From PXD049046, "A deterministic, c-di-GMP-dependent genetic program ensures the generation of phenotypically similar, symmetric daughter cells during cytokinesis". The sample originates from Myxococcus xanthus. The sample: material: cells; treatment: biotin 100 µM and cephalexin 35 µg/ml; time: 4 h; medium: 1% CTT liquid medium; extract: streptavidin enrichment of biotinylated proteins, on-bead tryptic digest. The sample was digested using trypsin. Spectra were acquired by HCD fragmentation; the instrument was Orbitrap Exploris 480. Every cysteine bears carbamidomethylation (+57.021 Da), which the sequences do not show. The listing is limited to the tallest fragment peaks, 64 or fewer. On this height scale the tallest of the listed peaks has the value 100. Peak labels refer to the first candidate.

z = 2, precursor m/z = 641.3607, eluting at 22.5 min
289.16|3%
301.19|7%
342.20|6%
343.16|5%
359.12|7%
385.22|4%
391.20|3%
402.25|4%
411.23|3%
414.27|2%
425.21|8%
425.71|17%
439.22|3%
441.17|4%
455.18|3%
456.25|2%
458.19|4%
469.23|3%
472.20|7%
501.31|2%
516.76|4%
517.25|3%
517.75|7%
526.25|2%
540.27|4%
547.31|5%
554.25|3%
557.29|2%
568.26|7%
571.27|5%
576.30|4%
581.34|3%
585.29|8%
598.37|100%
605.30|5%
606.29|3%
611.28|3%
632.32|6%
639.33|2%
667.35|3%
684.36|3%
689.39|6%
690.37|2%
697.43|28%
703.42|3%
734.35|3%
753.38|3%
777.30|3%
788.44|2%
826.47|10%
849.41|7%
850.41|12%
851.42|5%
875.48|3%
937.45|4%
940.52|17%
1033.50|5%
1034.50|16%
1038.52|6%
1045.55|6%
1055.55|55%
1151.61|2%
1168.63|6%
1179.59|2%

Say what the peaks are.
{"y2": 289.16, "b3": 342.20, "internal LDN": 343.16, "internal DNE": 359.12, "y3-NH3": 385.22, "y3": 402.25, "b4-NH3": 439.22, "b4": 456.25, "internal DNEV": 458.19, "internal LDNE": 472.20, "y4": 501.31, "a5": 557.29, "b5-NH3": 568.26, "y10-NH3²⁺": 576.30, "y5-NH3": 581.34, "b5": 585.29, "y5": 598.37, "b6": 684.36, "y6": 697.43, "y7": 826.47, "y8": 940.52, "y9-NH3": 1038.52, "y9": 1055.55, "y10-NH3": 1151.61, "y10": 1168.63}

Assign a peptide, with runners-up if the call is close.
ILDNEVPVLNR
Assignment confidence: 0.99
Other contenders: none

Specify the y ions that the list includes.
y2, y3, y4, y5, y6, y7, y8, y9 and y10.

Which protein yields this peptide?
Uncharacterized protein (BHS09_12110, A0AAE6FYQ2), residues 156 to 166 (not unique: other genes encoding it, 1).

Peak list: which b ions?
b3, b4, b5 and b6.